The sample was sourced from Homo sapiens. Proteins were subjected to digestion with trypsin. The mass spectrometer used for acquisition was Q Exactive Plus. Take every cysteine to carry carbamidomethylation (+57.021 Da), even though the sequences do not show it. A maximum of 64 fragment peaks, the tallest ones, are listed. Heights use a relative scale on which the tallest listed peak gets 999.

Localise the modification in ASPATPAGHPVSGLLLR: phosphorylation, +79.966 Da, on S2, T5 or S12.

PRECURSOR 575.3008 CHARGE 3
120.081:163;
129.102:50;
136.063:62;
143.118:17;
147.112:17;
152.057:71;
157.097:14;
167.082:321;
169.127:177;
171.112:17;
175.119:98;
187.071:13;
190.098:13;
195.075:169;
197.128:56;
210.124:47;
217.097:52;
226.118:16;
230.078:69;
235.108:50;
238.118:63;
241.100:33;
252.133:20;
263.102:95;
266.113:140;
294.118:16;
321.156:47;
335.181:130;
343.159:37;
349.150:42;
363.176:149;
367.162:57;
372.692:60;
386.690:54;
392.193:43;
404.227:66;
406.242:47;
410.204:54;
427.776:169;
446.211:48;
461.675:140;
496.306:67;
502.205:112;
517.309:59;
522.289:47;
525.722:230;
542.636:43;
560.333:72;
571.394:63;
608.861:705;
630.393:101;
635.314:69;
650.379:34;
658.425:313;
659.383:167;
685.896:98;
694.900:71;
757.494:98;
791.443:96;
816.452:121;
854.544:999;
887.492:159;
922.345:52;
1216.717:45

The modification lies on S2, hence AS(+79.97)PATPAGHPVSGLLLR. Placement on S2 fits y13(2+) at 659.383 and y14(2+) at 694.900; placement on T5 does not. It is S2, and not S12, that fits y12(2+) at 608.861, y6 at 658.425 and y8 at 854.544.

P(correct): 90%
Other contenders: ASPAT(+79.97)PAGHPVSGLLLR [5%]
Peak labels, assuming the first: int. GL-CO (143.12), int. GL (171.11), y1 (175.12), int. PV (197.13), int. PAG (226.12), b3-H3PO4 (238.12), int. PAGH (363.18), b9-H3PO4(2+) (386.69), b5-H3PO4 (410.20), y8(2+) (427.78), y9(2+) (496.31), prec-H3PO4(3+) (542.64), y11(2+) (560.33), y5 (571.39), y12(2+) (608.86), b8-H3PO4 (635.31), y13-H2O(2+) (650.38), y6 (658.43), y13(2+) (659.38), y14-H2O(2+) (685.90), y14(2+) (694.90), y7 (757.49), y8 (854.54), y12 (1216.72)